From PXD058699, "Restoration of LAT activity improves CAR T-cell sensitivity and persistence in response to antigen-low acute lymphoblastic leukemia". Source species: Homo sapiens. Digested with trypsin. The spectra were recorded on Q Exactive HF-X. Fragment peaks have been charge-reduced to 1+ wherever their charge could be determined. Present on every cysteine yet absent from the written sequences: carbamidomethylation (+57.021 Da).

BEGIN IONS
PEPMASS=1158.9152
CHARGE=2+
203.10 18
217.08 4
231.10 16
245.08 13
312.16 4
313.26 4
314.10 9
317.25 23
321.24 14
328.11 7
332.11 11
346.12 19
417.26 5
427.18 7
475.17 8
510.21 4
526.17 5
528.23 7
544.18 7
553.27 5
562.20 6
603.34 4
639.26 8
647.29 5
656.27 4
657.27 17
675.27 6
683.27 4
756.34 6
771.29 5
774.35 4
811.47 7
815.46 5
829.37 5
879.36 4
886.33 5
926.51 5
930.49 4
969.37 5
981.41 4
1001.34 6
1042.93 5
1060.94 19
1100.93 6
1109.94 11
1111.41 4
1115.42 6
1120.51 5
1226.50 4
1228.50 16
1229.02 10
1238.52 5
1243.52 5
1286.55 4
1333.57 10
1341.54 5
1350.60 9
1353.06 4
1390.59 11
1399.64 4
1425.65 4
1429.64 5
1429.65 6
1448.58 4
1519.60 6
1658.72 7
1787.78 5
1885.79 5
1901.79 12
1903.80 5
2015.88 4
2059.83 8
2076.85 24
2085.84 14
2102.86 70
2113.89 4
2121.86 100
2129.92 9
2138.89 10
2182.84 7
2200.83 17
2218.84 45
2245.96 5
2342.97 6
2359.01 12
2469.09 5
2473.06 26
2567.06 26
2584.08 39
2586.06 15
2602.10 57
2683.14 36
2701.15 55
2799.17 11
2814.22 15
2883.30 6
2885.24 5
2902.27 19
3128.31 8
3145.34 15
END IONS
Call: DSTSQHDDDNIS(+79.97)T(+79.97)TSGFSSR - unlikely / DSTSQHDDDNIS(+79.97)TTS(+79.97)GFSSR - unlikely / DSTSQHDDDNIST(+79.97)TS(+79.97)GFSSR - unlikely / DSTSQHDDDNIS(+79.97)TT(+79.97)SGFSSR - unlikely
Observed mass: 2315.816 Da
Interpreted peaks for the first candidate: 553.27 y5+; 656.27 b6+; 771.29 b7+; 886.33 b8+; 1001.34 b9+; 1333.57 y12-H3PO4+; 1448.58 y13-H3PO4+; 1109.94 precursor-H3PO4++